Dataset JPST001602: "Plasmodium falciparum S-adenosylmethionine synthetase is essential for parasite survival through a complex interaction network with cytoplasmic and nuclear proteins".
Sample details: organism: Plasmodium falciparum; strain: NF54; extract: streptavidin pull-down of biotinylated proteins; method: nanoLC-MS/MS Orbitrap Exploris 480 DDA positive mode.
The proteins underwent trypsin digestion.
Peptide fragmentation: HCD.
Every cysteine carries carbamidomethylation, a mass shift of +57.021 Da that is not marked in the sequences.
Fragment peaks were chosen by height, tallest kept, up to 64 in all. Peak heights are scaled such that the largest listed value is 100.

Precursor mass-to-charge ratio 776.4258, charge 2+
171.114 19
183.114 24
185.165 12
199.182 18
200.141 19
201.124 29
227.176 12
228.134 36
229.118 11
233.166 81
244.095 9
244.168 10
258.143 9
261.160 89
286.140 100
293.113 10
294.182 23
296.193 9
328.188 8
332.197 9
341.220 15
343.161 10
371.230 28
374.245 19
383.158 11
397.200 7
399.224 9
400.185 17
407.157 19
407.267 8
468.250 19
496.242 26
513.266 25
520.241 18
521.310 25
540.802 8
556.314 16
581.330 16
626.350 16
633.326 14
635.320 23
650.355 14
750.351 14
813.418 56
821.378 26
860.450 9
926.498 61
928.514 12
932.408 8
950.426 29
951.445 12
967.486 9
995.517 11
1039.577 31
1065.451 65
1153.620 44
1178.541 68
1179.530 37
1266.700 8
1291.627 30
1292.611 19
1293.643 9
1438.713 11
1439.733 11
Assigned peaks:
294.182 → y2
407.267 → y3
521.310 → y4
650.355 → y5
813.418 → y6
926.498 → y7
1039.577 → y8
1153.620 → y9
1266.700 → y10
171.114 → b2
286.140 → b3
399.224 → b4
513.266 → b5
626.350 → b6
633.326 → y5-NH3
496.242 → b5-NH3
258.143 → a3
371.230 → a4
341.220 → int INI
343.161 → int DIN
400.185 → int GDIN
407.157 → int YEN
520.241 → int IYEN
Call: IGDINIIYENLFK (0.99)
PTMs: none
Molecular formula: C73H114N16O21
Monoisotopic mass: 1550.8344 Da
Bond coverage: 10 of 12
Measured neutral mass: 1550.837 Da
Residues the ladder does not order: I1-G2, F12-K13
Another precursor seems to contribute: LFILDEADEMLSR (2+, m/z 776.39): b2 261.160, b3 374.245, y5 635.320, y6 750.351, y7 821.378, y8 950.426, y9 1065.451, y10 1178.541, y11 1291.627